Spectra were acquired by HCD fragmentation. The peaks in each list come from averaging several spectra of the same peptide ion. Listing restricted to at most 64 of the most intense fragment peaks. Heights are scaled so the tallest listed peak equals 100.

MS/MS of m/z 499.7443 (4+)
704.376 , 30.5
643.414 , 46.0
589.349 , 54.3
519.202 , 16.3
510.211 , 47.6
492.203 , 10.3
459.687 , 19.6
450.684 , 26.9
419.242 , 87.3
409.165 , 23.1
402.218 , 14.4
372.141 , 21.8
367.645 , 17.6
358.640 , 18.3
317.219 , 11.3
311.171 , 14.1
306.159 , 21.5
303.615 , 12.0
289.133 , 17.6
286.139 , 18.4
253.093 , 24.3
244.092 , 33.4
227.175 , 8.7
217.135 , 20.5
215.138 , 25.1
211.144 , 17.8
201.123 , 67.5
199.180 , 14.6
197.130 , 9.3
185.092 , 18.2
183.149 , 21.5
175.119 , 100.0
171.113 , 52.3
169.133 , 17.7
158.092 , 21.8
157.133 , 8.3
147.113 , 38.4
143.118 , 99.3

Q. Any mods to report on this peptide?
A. No, there is none to report.

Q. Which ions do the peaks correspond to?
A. {"175.119": "y1 +R", "306.159": "y2 +M", "419.242": "y3 +L", "589.349": "y5 +GI", "704.376": "y6 +D", "253.093": "b2 +HD", "303.615": "b5^2 +HES", "367.645": "b6^2 +Q", "158.092": "y1-NH3", "289.133": "y2-NH3", "402.218": "y3-NH3", "372.141": "b3-H2O", "358.640": "b6-H2O^2", "409.165": "b7-H2O^2", "459.687": "b8-H2O^2", "510.211": "b9-H2O^2", "143.118": "int. GI-CO", "171.113": "int. GI", "197.130": "int. TL-H2O", "199.180": "int. IL-CO", "215.138": "int. TL", "227.175": "int. IL", "244.092": "int. ADG", "286.139": "int. DGI"}

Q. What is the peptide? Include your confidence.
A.
* HDHESQTTTLAADGILMR: confident

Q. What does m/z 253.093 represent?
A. The peak at m/z 253.093 is b2: the first 2 residues (HD), charge 1+.

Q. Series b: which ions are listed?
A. b2, b5 and b6.

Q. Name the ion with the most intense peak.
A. What appears at m/z 175.119 is y1, namely the last residue (R), charge 1+.

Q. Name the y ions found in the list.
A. y1, y2, y3, y5 and y6.